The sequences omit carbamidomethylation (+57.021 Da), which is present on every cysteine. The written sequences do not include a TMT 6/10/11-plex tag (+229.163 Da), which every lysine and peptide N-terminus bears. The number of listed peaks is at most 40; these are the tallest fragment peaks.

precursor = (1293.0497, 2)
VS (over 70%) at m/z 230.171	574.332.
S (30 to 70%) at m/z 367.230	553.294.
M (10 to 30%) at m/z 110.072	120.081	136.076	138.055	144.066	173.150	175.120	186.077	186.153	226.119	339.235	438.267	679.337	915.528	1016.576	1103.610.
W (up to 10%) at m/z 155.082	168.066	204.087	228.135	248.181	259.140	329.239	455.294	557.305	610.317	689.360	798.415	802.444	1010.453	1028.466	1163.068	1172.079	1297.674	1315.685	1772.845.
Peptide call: HADGS(ph)FSDEM(ox)S(ph)TILDNLATR
Reliability: 40%
Next best: HADGS(ph)FS(ph)DEM(ox)STILDNLATR (30%); HADGSFS(ph)DEM(ox)S(ph)TILDNLATR (25%)
The site of the modification is ambiguous.
From protein: Pro-glucagon (Gcg, P55095) | Organism: Mus musculus
Fragment annotation for the leading candidate: y1 +R = 175.120, y5 = 574.332, y6 +D = 689.360, y7 +L = 802.444, y8 +I = 915.528, y9 +T = 1016.576, b1 +H = 367.230, b2 +A = 438.267, b3 +D = 553.294, b4 +G = 610.317, y2-NH3 = 259.140, y5-NH3 = 557.305, b5-H3PO4 = 679.337, b8-H3PO4 = 1028.466, a1 = 339.235, NL internal = 228.135, immonium H = 110.072, immonium F = 120.081, tag ion = 230.171

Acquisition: The sample was obtained from Mus musculus. Conditions of this sample: strain: C57BL/6J; material: pancreatic islets.